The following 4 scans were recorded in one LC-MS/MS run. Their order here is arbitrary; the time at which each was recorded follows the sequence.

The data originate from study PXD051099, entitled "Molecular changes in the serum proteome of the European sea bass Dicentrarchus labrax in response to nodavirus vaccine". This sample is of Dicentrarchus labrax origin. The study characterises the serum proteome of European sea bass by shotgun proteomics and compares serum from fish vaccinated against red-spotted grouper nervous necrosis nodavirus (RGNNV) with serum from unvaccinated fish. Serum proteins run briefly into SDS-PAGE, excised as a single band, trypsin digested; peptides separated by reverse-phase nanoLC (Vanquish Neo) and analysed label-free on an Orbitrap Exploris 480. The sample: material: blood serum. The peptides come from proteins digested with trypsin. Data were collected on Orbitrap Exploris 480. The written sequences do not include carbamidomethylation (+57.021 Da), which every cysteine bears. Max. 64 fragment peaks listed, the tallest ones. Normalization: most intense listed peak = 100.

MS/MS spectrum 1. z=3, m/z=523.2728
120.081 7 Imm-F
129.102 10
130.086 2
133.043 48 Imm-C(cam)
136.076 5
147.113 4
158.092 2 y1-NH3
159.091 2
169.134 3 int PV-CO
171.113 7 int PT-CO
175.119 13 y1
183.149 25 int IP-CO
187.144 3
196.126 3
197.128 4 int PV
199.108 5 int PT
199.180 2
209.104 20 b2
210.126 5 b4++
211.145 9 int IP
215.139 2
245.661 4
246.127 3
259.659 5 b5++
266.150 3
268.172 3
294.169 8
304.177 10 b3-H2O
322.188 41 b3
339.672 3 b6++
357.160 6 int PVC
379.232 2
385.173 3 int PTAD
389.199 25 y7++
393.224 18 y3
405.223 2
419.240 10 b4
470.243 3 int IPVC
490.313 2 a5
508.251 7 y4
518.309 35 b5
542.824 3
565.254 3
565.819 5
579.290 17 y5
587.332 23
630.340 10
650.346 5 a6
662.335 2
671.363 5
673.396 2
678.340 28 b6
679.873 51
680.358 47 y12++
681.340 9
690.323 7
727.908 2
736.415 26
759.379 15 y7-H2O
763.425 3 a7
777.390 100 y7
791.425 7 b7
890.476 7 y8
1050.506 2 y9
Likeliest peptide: HAIPVCLPTADFAR [0.99]
RT (min): 59.6

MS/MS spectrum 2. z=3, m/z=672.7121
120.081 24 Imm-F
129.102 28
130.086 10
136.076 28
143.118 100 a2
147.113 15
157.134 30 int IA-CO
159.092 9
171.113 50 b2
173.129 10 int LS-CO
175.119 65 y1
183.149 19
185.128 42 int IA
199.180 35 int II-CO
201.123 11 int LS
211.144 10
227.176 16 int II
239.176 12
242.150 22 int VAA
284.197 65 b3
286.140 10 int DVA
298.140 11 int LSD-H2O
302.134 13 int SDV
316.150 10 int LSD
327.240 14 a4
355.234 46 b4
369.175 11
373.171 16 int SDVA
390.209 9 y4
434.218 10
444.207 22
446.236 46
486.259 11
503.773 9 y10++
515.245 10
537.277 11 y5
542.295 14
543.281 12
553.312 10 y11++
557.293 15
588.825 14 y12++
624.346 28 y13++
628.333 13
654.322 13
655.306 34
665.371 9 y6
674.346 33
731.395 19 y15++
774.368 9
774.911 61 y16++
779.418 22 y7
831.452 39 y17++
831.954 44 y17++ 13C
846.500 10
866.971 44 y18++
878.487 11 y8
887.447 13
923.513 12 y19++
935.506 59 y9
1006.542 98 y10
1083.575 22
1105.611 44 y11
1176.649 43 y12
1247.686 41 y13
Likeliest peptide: GIIALSDVAAVAGVNKFTGGR [0.99]
RT (min): 82.7

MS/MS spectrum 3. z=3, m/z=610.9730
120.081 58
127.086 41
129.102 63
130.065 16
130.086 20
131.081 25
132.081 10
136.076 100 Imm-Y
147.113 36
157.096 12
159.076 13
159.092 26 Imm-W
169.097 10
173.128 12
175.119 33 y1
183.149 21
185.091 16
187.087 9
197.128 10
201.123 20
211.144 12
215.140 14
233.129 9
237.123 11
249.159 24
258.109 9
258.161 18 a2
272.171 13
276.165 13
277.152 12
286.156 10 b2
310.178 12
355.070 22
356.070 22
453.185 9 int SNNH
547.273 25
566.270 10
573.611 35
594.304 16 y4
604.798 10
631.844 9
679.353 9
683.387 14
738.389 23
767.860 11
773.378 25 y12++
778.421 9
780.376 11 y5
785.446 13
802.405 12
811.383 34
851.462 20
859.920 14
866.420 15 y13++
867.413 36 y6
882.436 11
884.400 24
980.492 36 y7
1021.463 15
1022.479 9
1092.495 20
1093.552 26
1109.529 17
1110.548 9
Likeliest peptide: VWSNNHLLSWYQQR [0.99]
RT (min): 62.0

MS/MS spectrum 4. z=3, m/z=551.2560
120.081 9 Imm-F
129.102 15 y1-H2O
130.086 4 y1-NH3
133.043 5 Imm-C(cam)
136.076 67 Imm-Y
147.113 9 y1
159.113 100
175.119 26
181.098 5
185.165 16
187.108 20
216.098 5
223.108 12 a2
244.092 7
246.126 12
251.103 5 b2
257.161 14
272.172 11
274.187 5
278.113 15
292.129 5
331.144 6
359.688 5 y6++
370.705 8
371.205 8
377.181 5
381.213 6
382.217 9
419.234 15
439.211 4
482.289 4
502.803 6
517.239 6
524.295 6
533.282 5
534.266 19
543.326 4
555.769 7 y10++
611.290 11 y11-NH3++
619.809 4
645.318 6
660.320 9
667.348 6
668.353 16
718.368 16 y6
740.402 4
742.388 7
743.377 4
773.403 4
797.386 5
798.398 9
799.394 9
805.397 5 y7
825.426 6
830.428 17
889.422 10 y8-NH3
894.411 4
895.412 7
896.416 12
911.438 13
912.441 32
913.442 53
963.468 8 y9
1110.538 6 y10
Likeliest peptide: YSYQFGTSPTCGRK [0.99]
RT (min): 31.5